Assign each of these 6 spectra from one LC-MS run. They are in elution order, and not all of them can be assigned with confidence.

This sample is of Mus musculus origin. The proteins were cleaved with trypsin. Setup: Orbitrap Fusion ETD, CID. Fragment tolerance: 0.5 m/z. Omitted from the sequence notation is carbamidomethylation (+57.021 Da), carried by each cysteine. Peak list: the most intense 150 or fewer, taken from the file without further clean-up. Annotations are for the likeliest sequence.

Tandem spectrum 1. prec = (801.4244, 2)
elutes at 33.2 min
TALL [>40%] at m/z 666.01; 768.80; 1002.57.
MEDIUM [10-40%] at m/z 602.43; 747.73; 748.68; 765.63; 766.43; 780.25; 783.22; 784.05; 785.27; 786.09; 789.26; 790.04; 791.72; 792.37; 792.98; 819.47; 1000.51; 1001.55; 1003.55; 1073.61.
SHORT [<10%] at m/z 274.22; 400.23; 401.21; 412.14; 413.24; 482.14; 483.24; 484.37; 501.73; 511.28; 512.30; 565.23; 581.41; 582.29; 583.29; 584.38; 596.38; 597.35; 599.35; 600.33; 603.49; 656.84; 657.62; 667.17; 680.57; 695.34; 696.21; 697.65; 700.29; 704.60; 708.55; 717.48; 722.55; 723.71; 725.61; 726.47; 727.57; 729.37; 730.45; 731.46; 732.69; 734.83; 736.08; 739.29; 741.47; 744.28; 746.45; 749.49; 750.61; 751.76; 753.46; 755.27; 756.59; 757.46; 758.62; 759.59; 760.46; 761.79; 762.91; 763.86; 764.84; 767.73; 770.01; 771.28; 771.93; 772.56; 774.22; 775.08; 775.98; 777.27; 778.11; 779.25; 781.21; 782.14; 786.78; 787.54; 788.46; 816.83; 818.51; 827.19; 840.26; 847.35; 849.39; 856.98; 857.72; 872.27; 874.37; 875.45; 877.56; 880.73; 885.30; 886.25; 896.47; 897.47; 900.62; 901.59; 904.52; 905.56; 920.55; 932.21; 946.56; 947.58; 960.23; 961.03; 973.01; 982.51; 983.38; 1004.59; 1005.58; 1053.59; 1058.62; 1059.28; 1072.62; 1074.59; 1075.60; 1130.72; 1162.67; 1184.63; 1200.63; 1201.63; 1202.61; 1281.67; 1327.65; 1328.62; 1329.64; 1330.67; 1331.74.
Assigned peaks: 602.43 (y6), 717.48 (y7 +D), 818.51 (y8 +T), 946.56 (y9 +K), 1162.67 (y11 +SE), 582.29 (y11++), 1330.67 (y13 +PA), 666.01 (y13++), 722.55 (y14++ +L), 1000.51 (b10), 1281.67 (b13 +PLA), 982.51 (b10-H2O), 792.37 (parent-H2O++), 603.49 (y6 isotope), 947.58 (y9 isotope), 1331.74 (y13 isotope)
Proposed sequence: ASLPASEKTDPLASSK
Posterior probability: 0.99
Theoretical neutral mass: 1600.8308 Da; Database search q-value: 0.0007; Order taken from the database: A1-S2, P4-A5, S6-E7, P11-A13, S14-K16

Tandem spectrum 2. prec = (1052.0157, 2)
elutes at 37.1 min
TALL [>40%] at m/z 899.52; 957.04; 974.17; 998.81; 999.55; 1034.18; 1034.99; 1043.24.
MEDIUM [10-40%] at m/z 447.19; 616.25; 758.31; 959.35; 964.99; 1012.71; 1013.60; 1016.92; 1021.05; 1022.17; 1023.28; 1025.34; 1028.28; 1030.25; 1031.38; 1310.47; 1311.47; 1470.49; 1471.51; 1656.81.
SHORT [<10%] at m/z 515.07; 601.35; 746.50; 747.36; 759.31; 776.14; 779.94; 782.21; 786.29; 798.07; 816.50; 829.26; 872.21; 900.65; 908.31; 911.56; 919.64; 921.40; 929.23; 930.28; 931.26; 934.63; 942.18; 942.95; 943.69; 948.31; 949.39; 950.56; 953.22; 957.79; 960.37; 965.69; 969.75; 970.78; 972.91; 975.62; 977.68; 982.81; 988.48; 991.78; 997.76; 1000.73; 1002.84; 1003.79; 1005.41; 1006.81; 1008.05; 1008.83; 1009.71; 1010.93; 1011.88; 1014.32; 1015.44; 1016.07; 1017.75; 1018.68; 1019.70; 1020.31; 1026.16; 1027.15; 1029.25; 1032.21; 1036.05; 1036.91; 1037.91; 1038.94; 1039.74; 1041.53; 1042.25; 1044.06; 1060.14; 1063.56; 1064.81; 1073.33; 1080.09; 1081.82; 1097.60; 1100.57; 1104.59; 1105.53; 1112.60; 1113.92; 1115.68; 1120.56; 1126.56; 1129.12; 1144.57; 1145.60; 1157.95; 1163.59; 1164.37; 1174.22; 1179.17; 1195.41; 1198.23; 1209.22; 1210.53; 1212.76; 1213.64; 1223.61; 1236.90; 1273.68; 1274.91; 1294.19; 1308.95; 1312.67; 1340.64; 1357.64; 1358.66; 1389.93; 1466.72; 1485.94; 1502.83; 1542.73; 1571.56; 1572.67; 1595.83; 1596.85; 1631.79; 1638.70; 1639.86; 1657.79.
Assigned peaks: 447.19 (y4), 746.50 (y7 +ALD), 988.48 (y9 +LE), 1144.57 (y10 +R), 1273.68 (y11 +E), 1631.79 (y14 +EQT), 601.35 (b4), 959.35 (b7 +QTE), 1656.81 (b13), 964.99 (b16++ +ANS), 1126.56 (y10-H2O), 1210.53 (b9-H2O), 1340.64 (b10-NH3), 1638.70 (b13-H2O), 1043.24 (parent-H2O++), 960.37 (b7 isotope), 1145.60 (y10 isotope), 1657.79 (b13 isotope)
Proposed sequence: WREEQTERLEALDANSR
Posterior probability: 0.90
Theoretical neutral mass: 2102.0141 Da; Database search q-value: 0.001; Order taken from the database: W1-E3, Q5-T6, L9-E10, A11-D13, A14-S16

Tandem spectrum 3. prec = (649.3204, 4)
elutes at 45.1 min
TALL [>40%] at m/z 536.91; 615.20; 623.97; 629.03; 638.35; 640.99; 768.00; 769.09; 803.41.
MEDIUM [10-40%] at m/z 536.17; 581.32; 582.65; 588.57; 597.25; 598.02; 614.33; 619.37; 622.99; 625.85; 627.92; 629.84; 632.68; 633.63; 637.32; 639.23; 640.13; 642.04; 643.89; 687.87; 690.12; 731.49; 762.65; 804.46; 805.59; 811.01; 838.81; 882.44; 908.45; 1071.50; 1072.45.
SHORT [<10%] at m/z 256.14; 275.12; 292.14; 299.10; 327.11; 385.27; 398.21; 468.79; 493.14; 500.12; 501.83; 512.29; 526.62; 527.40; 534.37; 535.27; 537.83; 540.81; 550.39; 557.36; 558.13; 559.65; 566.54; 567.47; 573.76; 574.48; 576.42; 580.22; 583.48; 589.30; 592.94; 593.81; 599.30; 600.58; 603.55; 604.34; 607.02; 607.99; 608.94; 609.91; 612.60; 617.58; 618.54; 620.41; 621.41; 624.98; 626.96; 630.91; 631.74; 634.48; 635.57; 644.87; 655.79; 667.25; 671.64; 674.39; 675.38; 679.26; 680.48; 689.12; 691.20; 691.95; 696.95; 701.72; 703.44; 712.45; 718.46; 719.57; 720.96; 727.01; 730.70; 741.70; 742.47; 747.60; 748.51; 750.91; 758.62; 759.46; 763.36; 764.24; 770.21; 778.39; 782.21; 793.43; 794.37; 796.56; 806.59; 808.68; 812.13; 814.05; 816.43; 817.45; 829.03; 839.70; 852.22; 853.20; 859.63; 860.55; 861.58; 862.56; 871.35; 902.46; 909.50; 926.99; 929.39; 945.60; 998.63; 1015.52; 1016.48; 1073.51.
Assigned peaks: no assignments
Proposed sequence: none found

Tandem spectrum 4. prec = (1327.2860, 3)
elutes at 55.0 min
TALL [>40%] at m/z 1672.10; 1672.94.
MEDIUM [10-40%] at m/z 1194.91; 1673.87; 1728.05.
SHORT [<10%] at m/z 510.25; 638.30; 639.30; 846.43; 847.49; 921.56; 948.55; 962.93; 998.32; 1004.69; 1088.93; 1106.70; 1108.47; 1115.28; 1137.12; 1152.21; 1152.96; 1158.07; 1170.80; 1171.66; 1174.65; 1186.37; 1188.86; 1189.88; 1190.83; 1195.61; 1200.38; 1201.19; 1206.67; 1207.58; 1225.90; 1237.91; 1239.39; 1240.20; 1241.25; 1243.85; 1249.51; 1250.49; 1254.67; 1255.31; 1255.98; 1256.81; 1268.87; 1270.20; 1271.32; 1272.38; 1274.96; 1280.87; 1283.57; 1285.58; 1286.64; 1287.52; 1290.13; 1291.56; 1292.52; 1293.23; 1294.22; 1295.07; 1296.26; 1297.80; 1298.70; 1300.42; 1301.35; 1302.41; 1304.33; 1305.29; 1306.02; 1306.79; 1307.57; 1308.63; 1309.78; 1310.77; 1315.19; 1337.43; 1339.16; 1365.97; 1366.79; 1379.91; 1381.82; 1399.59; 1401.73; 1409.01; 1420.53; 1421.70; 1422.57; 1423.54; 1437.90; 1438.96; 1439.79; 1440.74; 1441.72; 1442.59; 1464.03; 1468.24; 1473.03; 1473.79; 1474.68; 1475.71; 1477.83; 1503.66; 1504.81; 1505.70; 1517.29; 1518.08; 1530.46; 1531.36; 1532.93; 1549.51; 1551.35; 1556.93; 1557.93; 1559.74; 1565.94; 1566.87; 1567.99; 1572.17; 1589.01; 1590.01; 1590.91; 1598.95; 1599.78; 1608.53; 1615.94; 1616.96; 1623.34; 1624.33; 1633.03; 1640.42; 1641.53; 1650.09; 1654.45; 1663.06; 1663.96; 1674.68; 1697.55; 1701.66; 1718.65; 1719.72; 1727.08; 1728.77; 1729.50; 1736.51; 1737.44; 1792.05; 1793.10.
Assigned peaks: 846.43 (y7), 1365.97 (y24++), 1473.03 (y26++ +TI), 1530.46 (y27++ +D), 1565.94 (y28++ +A), 1672.10 (y30++ +PD), 638.30 (b5), 639.30 (b5 isotope)
Proposed sequence: AFYQQPDADTIGYVASEEAFVKESKEETPGTEWEK
Posterior probability: 0.90
Theoretical neutral mass: 3978.8323 Da; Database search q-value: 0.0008; Order taken from the database: A1-Q5, P6-D7, T10-I11, G12-T28, P29-K35

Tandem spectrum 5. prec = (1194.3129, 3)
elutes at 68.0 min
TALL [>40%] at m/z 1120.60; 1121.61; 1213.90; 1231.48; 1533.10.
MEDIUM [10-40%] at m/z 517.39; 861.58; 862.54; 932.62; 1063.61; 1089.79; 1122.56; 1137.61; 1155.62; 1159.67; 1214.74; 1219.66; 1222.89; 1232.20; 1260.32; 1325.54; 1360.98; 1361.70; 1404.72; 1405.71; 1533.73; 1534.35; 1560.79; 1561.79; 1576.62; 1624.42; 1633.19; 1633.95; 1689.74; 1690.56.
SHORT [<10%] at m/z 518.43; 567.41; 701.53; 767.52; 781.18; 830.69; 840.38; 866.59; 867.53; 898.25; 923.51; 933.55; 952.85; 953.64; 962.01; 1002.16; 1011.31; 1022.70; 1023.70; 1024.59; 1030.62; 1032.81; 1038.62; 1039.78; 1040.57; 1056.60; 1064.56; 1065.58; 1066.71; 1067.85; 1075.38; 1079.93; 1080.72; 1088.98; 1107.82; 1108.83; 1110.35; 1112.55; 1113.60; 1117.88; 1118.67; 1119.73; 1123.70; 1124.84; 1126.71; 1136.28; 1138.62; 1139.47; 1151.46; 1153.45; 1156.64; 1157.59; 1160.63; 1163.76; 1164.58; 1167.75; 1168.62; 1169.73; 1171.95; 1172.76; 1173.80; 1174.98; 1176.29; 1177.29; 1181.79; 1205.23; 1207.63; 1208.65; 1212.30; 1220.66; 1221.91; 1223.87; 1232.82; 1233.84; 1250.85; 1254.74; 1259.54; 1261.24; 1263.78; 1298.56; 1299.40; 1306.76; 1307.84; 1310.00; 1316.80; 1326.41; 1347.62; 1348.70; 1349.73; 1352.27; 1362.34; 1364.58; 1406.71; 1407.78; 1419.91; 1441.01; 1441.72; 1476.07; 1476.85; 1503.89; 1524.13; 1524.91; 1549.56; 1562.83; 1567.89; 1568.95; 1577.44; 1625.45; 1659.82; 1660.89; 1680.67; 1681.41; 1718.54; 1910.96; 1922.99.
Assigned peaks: 517.39 (y5), 701.53 (y7 +AI), 932.62 (y9 +AC), 1063.61 (y10 +M), 1120.60 (y11 +G), 1219.66 (y12 +V), 1347.62 (y13 +Q), 1404.72 (y14 +G), 1503.89 (y15 +V), 1560.79 (y16 +G), 1659.82 (y17 +V), 1213.90 (y24++), 1056.60 (b11), 1155.62 (b12 +V), 1011.31 (b20++), 1039.78 (b21++ +G), 1117.88 (b23++ +VG), 1181.79 (b24++ +Q), 1231.48 (b25++ +V), 1360.98 (b28++ +GMA), 1441.01 (b29++ +C), 1533.10 (b31++ +AI), 1576.62 (b32++ +S), 1689.74 (b34++ +IL), 1137.61 (b12-H2O), 861.58 (y8 or b17++), 1325.54 (b27++ or y27-H2O++), 518.43 (y5 isotope), 933.55 (y9 isotope), 1064.56 (y10 isotope), 1121.61 (y11 isotope), 1138.62 (b12-H2O isotope), 1156.64 (b12 isotope), 1220.66 (y12 isotope), 1405.71 (y14 isotope), 1561.79 (y16 isotope), 1660.89 (y17 isotope)
Proposed sequence: LIASVADDEAAVPNNKITVVGVGQVGMACAISILGK
Posterior probability: 0.99
Theoretical neutral mass: 3579.9004 Da; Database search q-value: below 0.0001; Order taken from the database: L1-A11, P13-V19, A30-I31, G35-K36

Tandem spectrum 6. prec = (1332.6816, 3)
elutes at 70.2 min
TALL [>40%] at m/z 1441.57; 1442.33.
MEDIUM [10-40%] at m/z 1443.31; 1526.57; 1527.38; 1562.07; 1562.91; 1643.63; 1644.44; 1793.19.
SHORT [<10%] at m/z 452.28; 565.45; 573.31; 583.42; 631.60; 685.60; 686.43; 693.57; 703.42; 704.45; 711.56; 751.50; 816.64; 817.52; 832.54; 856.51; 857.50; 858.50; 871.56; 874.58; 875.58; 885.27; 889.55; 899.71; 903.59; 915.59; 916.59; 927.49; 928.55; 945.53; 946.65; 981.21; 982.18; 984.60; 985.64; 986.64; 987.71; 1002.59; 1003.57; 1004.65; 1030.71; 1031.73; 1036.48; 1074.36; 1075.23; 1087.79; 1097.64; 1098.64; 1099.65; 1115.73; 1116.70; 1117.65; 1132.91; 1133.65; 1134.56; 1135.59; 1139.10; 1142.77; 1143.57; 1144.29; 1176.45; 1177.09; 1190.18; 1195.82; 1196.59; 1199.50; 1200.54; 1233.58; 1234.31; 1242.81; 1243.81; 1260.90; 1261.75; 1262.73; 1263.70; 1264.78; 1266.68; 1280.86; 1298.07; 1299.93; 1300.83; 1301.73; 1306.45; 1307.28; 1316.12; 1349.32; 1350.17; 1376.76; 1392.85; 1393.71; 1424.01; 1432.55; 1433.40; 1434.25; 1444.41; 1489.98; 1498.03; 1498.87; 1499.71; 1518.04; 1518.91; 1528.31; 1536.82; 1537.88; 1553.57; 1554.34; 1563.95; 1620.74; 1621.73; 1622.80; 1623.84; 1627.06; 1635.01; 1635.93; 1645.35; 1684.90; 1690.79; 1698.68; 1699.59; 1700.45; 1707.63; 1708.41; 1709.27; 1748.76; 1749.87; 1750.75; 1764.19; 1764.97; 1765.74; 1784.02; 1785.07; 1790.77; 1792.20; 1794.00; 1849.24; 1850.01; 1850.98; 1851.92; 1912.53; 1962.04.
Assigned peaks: 1133.65 (y9), 1261.75 (y10 +K), 1074.36 (y17++), 1142.77 (y18++ +H), 1441.57 (y24++), 1498.03 (y25++ +I), 1526.57 (y26++ +G), 1562.07 (y27++ +A), 1643.63 (y28++ +Y), 1707.63 (y29++ +Q), 874.58 (b8), 1002.59 (b10 +AG), 1115.73 (b11 +I), 1850.01 (b18), 984.60 (b10-H2O), 1097.64 (b11-H2O), 1195.82 (b12-NH3), 875.58 (b8 isotope), 985.64 (b10-H2O isotope), 1003.57 (b10 isotope), 1134.56 (y9 isotope), 1262.73 (y10 isotope), 1850.98 (b18 isotope)
Proposed sequence: SLVIGLQYAGIPSVNSLHSVYNFCDKPWVFAQMVR
Posterior probability: 0.90
Theoretical neutral mass: 3995.0226 Da; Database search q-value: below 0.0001; Order taken from the database: S1-L6, P12-L17, S19-D25, P27-R35